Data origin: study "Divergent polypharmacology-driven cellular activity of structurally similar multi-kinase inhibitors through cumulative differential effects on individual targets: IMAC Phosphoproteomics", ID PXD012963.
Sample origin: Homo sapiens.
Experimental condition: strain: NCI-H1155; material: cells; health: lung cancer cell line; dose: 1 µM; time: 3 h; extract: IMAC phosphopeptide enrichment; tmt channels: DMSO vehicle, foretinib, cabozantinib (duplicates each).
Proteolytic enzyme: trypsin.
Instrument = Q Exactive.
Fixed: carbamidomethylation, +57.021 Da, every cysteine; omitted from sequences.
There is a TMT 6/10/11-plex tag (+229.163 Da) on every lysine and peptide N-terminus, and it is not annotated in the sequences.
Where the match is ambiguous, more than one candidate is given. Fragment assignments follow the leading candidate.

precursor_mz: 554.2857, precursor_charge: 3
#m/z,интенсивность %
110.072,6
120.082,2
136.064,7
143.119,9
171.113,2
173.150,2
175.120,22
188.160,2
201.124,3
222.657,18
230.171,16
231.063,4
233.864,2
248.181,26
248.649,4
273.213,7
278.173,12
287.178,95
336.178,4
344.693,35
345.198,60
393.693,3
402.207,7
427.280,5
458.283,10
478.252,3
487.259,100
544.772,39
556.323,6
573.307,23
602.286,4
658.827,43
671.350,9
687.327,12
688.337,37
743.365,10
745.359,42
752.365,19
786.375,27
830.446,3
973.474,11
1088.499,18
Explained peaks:
internal GI-28	143.12
internal GI	171.11
y_1	175.12
y_3(2+)	222.66
intact tag	230.17
internal DD	231.06
y_4-18(2+)	278.17
y_4(2+)	287.18
y_5-17(2+)	336.18
y_5(2+)	344.69
b_1	345.20
y_6-17(2+)	393.69
y_6(2+)	402.21
y_3-17	427.28
b_2	458.28
y_8-18(2+)	478.25
y_8(2+)	487.26
y_9(2+)	544.77
y_4-17	556.32
b_3	573.31
y_10(2+)	602.29
y_11(2+)	658.83
y_5-17	671.35
b_10(2+)	687.33
b_4	688.34
b_5	745.36
y_6-17	786.38
b_7	973.47
b_8	1088.50
Proposed peptide: N[Deamidated]LDDGIDDERLR
P(correct): 99%
Could also be: none found
Monoisotopic mass: 1659.8267 Da
Error: +5.2 ppm
Intensity explained: 88%
Bonds covered: 11 of 11
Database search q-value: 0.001
Neutral mass: 1659.835 Da
Residues whose order the peaks leave open: none